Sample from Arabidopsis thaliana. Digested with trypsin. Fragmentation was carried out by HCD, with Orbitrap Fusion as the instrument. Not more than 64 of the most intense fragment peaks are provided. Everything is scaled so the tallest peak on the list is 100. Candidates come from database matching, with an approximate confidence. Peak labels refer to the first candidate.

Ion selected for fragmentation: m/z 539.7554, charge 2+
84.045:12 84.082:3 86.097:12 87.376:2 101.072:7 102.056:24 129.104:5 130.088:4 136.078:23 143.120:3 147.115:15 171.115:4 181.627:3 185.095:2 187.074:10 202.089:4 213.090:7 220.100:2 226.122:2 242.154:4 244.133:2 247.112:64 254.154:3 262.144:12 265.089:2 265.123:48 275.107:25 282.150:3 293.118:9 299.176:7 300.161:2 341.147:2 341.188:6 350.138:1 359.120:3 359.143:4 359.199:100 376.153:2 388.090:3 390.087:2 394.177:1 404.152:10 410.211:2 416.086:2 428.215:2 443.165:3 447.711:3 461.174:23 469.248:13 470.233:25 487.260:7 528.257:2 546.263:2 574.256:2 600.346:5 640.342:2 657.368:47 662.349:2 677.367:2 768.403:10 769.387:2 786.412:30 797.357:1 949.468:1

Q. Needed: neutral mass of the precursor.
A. 1077.496 Da, the result of (m/z minus 1.00728) times 2.

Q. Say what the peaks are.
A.
* 84.045 = E-H2O immonium
* 84.082 = K-NH3 immonium
* 86.097 = L/I immonium
* 101.072 = Q immonium
* 102.056 = a1
* 129.104 = y1-H2O
* 130.088 = y1-NH3
* 136.078 = Y immonium
* 143.120 = int GL-CO
* 147.115 = y1
* 171.115 = int GL
* 185.095 = int PD-CO
* 187.074 = int EG
* 213.090 = int PD
* 226.122 = int QP
* 242.154 = int LQ
* 244.133 = y4++
* 262.144 = y2
* 265.123 = a2
* 275.107 = b2-H2O
* 282.150 = int EGL-H2O
* 293.118 = b2
* 299.176 = int GLQ
* 300.161 = int EGL
* 341.188 = y3-H2O
* 350.138 = int YEG
* 359.199 = y3
* 404.152 = b3-H2O
* 461.174 = b4-H2O
* 469.248 = y4-H2O
* 470.233 = y4-NH3
* 487.260 = y4
* 574.256 = b5-H2O
* 600.346 = y5
* 640.342 = y6-NH3
* 657.368 = y6
* 768.403 = y7-H2O
* 769.387 = y7-NH3
* 786.412 = y7

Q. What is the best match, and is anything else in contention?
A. EYEGLQPDK (confidence 0.99)

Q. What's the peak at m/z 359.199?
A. The annotation at m/z 359.199 is y3, which stands for the last 3 residues (PDK), charge 1+.

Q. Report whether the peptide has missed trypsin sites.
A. No site was missed.

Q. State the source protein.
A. CREG-like beta-barrel domain-containing protein (AXX17_At3g22590, A0A178VLY9), residues 302 to 310 (other genes whose proteins hold it: 2).